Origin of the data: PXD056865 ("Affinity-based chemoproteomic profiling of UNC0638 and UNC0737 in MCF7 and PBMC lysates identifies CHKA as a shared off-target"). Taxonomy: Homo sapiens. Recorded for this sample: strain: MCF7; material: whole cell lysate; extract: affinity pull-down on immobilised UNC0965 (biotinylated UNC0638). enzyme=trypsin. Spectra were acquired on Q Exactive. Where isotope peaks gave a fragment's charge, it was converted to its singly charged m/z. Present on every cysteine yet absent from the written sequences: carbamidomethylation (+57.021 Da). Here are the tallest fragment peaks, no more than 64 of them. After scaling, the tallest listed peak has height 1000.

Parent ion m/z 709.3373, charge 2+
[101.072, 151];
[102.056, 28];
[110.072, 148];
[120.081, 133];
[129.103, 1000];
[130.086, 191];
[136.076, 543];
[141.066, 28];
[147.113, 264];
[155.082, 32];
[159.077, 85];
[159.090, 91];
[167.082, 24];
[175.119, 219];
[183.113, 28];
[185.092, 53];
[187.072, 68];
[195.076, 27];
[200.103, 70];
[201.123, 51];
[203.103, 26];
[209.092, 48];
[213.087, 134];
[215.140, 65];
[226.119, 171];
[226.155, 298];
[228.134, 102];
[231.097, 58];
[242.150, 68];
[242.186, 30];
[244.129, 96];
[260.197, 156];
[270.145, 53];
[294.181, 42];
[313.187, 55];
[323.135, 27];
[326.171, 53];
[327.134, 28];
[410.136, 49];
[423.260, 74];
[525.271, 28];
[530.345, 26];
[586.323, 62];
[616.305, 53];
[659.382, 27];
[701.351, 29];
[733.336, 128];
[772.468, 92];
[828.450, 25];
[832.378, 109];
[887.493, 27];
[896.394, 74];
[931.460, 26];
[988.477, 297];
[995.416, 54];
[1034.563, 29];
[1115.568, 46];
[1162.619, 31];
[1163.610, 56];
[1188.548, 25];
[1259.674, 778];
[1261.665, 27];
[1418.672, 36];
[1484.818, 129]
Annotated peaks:
ion	m/z
y1-H2O	129.103
y1-NH3	130.086
Imm-Y	136.076
y1	147.113
a2	159.077
b2	187.072
y2-H2O	242.186
y2	260.197
int(MDY)	410.136
y3	423.260
y4	586.323
y10^2+	616.305
y5	701.351
y7	931.460
y8	988.477
b9	995.416
Leading candidate: ADDKGVMDYYLK
Conf.: secure, 99%
Modifications: none
Elemental formula: C63H96N14O21S
Monoisotopic mass: 1416.6595 Da
Matched intensity: 42%
Cleavages seen: 8 of 11
From protein: Zinc finger and BTB domain-containing protein 7A (ZBTB7A, O95365)
Protein positions: 343-354
Measured neutral mass: 1416.660 Da